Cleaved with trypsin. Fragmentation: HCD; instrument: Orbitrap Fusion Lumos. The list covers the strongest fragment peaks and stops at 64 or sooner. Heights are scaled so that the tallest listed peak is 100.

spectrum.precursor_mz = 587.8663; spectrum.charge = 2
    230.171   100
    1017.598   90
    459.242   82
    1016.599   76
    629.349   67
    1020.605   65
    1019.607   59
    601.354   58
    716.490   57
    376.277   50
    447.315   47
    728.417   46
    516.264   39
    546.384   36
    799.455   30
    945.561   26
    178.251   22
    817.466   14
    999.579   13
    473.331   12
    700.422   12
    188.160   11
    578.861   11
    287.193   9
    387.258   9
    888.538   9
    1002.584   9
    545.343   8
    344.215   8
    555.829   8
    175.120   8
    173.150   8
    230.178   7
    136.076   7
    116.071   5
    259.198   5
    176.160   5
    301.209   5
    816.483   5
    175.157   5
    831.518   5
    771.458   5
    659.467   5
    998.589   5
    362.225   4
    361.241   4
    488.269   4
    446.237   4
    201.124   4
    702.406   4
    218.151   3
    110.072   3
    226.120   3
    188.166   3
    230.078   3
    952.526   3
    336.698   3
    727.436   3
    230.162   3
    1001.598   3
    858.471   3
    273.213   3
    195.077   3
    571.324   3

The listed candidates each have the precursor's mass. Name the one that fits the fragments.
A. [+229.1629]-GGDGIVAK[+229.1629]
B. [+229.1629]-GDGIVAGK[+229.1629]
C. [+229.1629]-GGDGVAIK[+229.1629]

Which one? A, [+229.1629]-GGDGIVAK[+229.1629]. Matching the b and y ions to the spectrum gives 14 for A, 7 for B and 10 for C.

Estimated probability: 99%
Matched peaks: int(GDG) = 230.08, tag ion = 230.17, a(1) = 259.20, b(1) = 287.19, b(2) = 344.22, y(1) = 376.28, y(2) = 447.32, b(3) = 459.24, a(4) = 488.27, b(4) = 516.26, y(3) = 546.38, precursor-H2O++ = 578.86, a(5) = 601.35, b(5) = 629.35, y(4) = 659.47, a(6) = 700.42, y(5) = 716.49, b(6) = 728.42, a(7) = 771.46, b(7) = 799.46, y(6) = 831.52, y(7) = 888.54